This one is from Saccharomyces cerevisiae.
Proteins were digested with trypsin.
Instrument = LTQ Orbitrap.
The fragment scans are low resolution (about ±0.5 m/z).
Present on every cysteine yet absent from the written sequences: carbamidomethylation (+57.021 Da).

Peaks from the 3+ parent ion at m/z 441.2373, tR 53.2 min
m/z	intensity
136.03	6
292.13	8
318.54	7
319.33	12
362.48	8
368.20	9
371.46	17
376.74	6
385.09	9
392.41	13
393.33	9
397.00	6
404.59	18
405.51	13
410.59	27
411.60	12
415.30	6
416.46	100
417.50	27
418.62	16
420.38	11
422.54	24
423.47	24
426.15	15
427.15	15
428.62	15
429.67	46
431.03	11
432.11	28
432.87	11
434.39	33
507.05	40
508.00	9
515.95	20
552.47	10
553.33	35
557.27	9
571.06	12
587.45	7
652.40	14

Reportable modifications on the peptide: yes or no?
Yes. On the peptide: a heavy SILAC label on R11.

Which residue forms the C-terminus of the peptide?
It is arginine (R).

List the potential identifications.
YQQHIVDLSGR(+6.02)
How sure: 98%

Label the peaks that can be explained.
* 553.33 = y5
* 652.40 = y6
* 515.95 = y9^2
* 292.13 = b2
* 557.27 = b4
* 385.09 = b6^2
* 420.38 = b3 or y4-H2O

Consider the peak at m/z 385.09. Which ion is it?
The ion b6^2 gives the peak at m/z 385.09; it corresponds to the first 6 residues (YQQHIV), charge 2+.